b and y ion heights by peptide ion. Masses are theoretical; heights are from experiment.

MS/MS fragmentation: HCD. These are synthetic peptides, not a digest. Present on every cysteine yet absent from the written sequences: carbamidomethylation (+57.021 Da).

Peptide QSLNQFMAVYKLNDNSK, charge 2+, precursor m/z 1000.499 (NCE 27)
216.098	25	b(2)
348.188	75	y(3)
443.225	50	b(4)
577.258	75	y(5)
690.342	75	y(6)
818.437	50	y(7)
981.500	100	y(8)
1080.568	50	y(9)
1151.605	50	y(10)
1282.646	25	y(11)

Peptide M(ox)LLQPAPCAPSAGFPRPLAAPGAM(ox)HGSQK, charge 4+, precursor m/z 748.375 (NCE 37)
147.113	8	y(1)
261.127	88	b(2)
275.171	2	y(2)
362.203	7	y(3)
374.211	100	b(3)
419.225	28	y(4)
464.719	12	y(9)²⁺
502.269	29	b(4)
556.284	21	y(5)
599.322	2	b(5)
665.007	2	y(20)³⁺
670.359	12	b(6)
703.319	4	y(6)
718.875	2	y(14)²⁺
767.412	10	b(7)
774.381	8	y(23)³⁺
830.411	2	y(25)³⁺
831.378	4	y(8)
840.936	3	y(16)²⁺
869.446	10	y(17)²⁺
904.965	5	y(18)²⁺
927.443	3	b(8)
928.431	13	y(9)
948.481	11	y(19)²⁺
997.007	44	y(20)²⁺
1032.526	17	y(21)²⁺
1080.558	8	b(21)²⁺
1112.541	8	y(22)²⁺
1161.068	7	y(23)²⁺
1196.586	3	y(24)²⁺
1533.795	2	y(15)

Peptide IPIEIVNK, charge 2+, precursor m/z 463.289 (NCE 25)
147.113	2	y(1)
211.144	8	b(2)
261.156	2	y(2)
360.224	1	y(3)
406.747	100	y(7)²⁺
453.271	2	b(4)
473.308	3	y(4)
602.351	11	y(5)
715.435	14	y(6)
812.488	19	y(7)

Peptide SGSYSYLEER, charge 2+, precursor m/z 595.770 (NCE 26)
145.061	15	b(2)
175.119	6	y(1)
232.093	26	b(3)
304.162	15	y(2)
395.156	5	b(4)
433.204	22	y(3)
480.227	7	y(7)²⁺
482.188	5	b(5)
523.743	3	y(8)²⁺
546.288	35	y(4)
645.251	1	b(6)
709.352	50	y(5)
796.384	100	y(6)
959.447	27	y(7)
1046.479	11	y(8)
1103.500	2	y(9)

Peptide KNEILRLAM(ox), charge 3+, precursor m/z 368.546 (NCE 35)
166.053	94	y(1)
237.090	23	y(2)
243.145	17	b(2)
350.174	3	y(3)
372.188	61	b(3)
377.732	100	b(6)²⁺
434.274	32	b(7)²⁺
469.793	28	b(8)²⁺
485.272	17	b(4)
488.268	3	y(8)²⁺
506.276	34	y(4)
598.356	6	b(5)
619.360	31	y(5)
754.457	4	b(6)

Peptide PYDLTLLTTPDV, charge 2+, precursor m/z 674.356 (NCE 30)
118.086	2	y(1)
233.113	5	y(2)
261.123	4	b(2)
330.166	100	y(3)
376.150	19	b(3)
431.214	17	y(4)
489.234	9	b(4)
532.261	1	y(5)
590.282	10	b(5)
645.345	3	y(6)
703.366	13	b(6)
816.450	7	b(7)
917.498	3	b(8)
1018.546	1	b(9)

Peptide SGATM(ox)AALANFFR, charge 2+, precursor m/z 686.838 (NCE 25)
175.119	10	y(1)
216.098	15	b(3)
317.146	18	b(4)
322.187	14	y(2)
464.181	12	b(5)
469.256	10	y(3)
528.768	20	y(9)²⁺
535.218	14	b(6)
579.292	47	y(10)²⁺
583.299	40	y(4)
606.255	20	b(7)
654.336	66	y(5)
767.420	91	y(6)
790.376	13	b(9)
838.457	97	y(7)
909.494	100	y(8)
1056.530	39	y(9)

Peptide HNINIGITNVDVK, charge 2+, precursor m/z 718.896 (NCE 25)
147.113	27	y(1)
246.181	81	y(2)
252.109	100	b(2)
361.208	23	y(3)
365.193	44	b(3)
381.716	3	b(7)²⁺
423.240	3	y(8)²⁺
432.240	2	b(8)²⁺
460.277	5	y(4)
479.236	25	b(4)
489.262	2	b(9)²⁺
538.796	9	b(10)²⁺
574.320	9	y(5)
592.320	57	b(5)
596.309	5	b(11)²⁺
649.342	9	b(6)
650.367	5	y(12)²⁺
675.367	26	y(6)
762.426	28	b(7)
788.451	7	y(7)
845.473	72	y(8)
863.473	8	b(8)
958.557	18	y(9)
977.516	6	b(9)
1072.600	51	y(10)
1076.585	13	b(10)
1185.684	65	y(11)
1191.612	59	b(11)
1290.680	18	b(12)
1299.727	36	y(12)

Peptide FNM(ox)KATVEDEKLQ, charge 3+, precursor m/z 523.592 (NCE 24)
147.076	26	y(1)
260.160	15	y(2)
262.119	29	b(2)
304.647	3	b(5)²⁺
316.666	8	y(5)²⁺
355.171	25	b(6)²⁺
381.187	17	y(6)²⁺
388.255	18	y(3)
404.705	23	b(7)²⁺
409.154	7	b(3)
430.722	17	y(7)²⁺
469.226	26	b(8)²⁺
481.245	3	y(8)²⁺
517.298	36	y(4)
526.740	15	b(9)²⁺
537.249	6	b(4)
580.812	14	y(10)²⁺
591.261	7	b(10)²⁺
608.286	11	b(5)
632.325	100	y(5)
654.329	59	y(11)²⁺
709.334	39	b(6)
711.351	71	y(12)²⁺
711.850	54	b(12)²⁺
761.368	99	y(6)
808.402	17	b(7)
860.436	13	y(7)
937.445	2	b(8)
961.484	4	y(8)
1032.521	3	y(9)
1181.514	1	b(10)

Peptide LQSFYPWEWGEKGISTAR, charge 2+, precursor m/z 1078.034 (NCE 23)
175.119	4	y(1)
242.150	10	b(2)
329.182	4	b(3)
434.236	9	y(4)
476.250	4	b(4)
604.341	10	y(6)
639.314	13	b(5)
732.436	9	y(7)
758.881	38	y(13)²⁺
840.412	28	y(14)²⁺
913.947	14	y(15)²⁺
918.500	12	y(9)
922.446	4	b(7)
957.463	49	y(16)²⁺
1021.492	7	y(17)²⁺
1051.488	9	b(8)
1104.580	24	y(10)
1233.622	14	y(11)
1237.568	5	b(9)
1419.702	5	y(12)
1516.754	100	y(13)
1551.727	5	b(12)
1679.818	15	y(14)
1721.832	6	b(14)
1913.918	5	y(16)

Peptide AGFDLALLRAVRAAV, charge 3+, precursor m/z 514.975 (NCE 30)
129.066	7	b(2)
276.134	2	b(3)
371.738	1	y(7)²⁺
391.161	4	b(4)
428.280	3	y(8)²⁺
484.822	10	y(9)²⁺
515.330	2	y(5)
520.340	35	y(10)²⁺
576.882	54	y(11)²⁺
586.367	1	y(6)
634.396	100	y(12)²⁺
707.930	42	y(13)²⁺
736.441	60	y(14)²⁺